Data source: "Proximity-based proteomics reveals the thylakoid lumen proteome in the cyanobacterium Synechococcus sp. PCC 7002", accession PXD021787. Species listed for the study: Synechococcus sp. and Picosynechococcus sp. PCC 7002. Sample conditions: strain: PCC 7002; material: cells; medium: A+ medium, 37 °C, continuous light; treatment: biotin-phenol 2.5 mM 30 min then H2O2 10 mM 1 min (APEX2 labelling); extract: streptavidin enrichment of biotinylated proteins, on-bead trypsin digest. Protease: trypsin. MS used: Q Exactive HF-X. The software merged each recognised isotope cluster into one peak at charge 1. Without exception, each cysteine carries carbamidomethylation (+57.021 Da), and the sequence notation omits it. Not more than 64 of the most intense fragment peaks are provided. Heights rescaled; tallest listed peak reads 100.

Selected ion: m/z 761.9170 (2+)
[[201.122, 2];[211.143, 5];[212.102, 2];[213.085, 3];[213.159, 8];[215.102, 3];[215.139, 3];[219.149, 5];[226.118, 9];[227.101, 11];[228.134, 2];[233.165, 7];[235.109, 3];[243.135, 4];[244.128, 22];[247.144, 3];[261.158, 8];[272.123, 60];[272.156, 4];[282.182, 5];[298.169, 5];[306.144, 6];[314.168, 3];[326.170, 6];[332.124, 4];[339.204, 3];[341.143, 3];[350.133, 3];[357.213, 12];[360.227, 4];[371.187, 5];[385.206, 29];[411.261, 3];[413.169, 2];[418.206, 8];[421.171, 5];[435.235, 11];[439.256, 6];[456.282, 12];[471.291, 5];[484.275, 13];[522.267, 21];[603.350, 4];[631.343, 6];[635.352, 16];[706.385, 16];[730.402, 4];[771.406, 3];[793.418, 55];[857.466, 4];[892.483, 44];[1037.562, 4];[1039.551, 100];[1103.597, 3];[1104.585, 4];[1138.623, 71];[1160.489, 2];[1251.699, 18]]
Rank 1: N(deam)GVIVFVSAISPYR (firm, 98%)
Molecular formula: C71H111N17O20; Backbone bonds with an ion: 9 of 13; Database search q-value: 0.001; Source protein: Adenylyl-sulfate kinase (cysC, B1XN05); Observed mass: 1521.819 Da
Fragment assignments:
[[201.122, 2] "IS internal";[211.143, 5] "n/a";[212.102, 2] "n/a";[213.085, 3] "n/a";[213.159, 8] "VI internal";[215.102, 3] "n/a";[215.139, 3] "n/a";[219.149, 5] "VF-28 internal";[226.118, 9] "n/a";[227.101, 11] "n/a";[228.134, 2] "n/a";[233.165, 7] "n/a";[235.109, 3] "n/a";[243.135, 4] "n/a";[244.128, 22] "a3";[247.144, 3] "VF internal";[261.158, 8] "n/a";[272.123, 60] "b3";[272.156, 4] "n/a";[282.182, 5] "n/a";[298.169, 5] "n/a";[306.144, 6] "n/a";[314.168, 3] "n/a";[326.170, 6] "n/a";[332.124, 4] "n/a";[339.204, 3] "n/a";[341.143, 3] "n/a";[350.133, 3] "n/a";[357.213, 12] "a4";[360.227, 4] "IVF internal";[371.187, 5] "n/a";[385.206, 29] "b4";[411.261, 3] "n/a";[413.169, 2] "n/a";[418.206, 8] "y3-17";[421.171, 5] "n/a";[435.235, 11] "y3";[439.256, 6] "n/a";[456.282, 12] "a5";[471.291, 5] "n/a";[484.275, 13] "b5";[522.267, 21] "y4";[603.350, 4] "a6";[631.343, 6] "b6";[635.352, 16] "y5";[706.385, 16] "y6";[730.402, 4] "b7";[771.406, 3] "n/a";[793.418, 55] "y7";[857.466, 4] "n/a";[892.483, 44] "y8";[1037.562, 4] "n/a";[1039.551, 100] "y9";[1103.597, 3] "n/a";[1104.585, 4] "n/a";[1138.623, 71] "y10";[1160.489, 2] "n/a";[1251.699, 18] "y11"]